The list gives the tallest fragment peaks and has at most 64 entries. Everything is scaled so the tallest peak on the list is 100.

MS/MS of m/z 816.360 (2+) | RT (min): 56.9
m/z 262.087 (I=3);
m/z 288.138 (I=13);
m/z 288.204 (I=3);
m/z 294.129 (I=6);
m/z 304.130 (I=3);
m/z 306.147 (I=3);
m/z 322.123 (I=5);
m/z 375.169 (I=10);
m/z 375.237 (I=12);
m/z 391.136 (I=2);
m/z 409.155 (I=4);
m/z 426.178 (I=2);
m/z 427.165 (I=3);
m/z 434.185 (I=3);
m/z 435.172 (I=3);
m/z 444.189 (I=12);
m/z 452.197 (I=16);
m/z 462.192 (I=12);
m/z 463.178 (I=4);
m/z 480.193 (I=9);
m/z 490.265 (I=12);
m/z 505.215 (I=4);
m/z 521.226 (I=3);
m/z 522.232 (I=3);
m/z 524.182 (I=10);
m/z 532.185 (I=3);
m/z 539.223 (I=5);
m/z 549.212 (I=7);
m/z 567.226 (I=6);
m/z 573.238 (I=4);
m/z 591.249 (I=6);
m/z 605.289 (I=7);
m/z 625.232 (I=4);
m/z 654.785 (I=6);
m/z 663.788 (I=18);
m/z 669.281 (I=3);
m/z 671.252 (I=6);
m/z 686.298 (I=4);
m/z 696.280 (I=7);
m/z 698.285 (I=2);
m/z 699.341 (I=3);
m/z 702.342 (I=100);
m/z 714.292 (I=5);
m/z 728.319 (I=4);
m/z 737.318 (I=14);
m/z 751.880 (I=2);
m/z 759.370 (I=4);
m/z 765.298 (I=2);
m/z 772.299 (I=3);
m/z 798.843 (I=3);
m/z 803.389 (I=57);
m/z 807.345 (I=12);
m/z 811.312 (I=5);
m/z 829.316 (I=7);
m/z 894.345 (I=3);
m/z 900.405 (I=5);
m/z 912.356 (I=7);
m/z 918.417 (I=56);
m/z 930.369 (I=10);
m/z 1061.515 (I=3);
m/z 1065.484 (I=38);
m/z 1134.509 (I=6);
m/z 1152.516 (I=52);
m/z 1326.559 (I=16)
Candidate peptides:
1. GTFC(+71.04)SFDTPDDSIR: 99%
Chemical formula: C69H102N18O26S
Calculated mass: 1630.6933 Da
Share of listed intensity explained: 82%
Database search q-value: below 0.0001
Source protein: 4-aminobutyrate aminotransferase, mitochondrial (ABAT, P80404)
Residues: 437-450
Stretches of unproven order: G1-T2, I13-R14
Marked peaks:
| m/z | ion |
|---|---|
| 702.342 | y6 |
| 803.389 | y7 |
| 918.417 | y8 |
| 1152.516 | y10 |
| 1065.484 | y9 |
| 663.788 | y11++ |
| 1326.559 | y11 |
| 452.197 | a4 |
| 737.318 | y12++ |
| 288.138 | b3-H2O |
| 490.265 | y4 |
| 807.345 | p-H2O++ |
| 375.237 | y3 |
| 524.182 | int C(+71.04)SFD |
| 930.369 | b8 |
| 480.193 | b4 |
| 829.316 | b7 |
| 696.280 | b6-H2O |
| 912.356 | b8-H2O |
| 549.212 | b5-H2O |
| 605.289 | y5 |
| 567.226 | b5 |
| 654.785 | y11-H2O++ |
| 1134.509 | y10-H2O |
| 294.129 | int FC(+71.04)-CO |
| 714.292 | b6 |
| 900.405 | y8-H2O |
| 322.123 | int FC(+71.04) |
| 811.312 | b7-H2O |
| 409.155 | int FC(+71.04)S |
| 728.319 | y12-H2O++ |
| 686.298 | a6 |
| 306.147 | b3 |
| 262.087 | int C(+71.04)S |
| 288.204 | y2 |

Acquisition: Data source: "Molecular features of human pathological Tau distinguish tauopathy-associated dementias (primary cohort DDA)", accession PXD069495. Sample species: Homo sapiens. Sample details: material: cerebral cortex; clinical group: Alzheimer disease; extract: sarkosyl-insoluble fraction. The protease used was trypsin. Acquired on timsTOF Pro.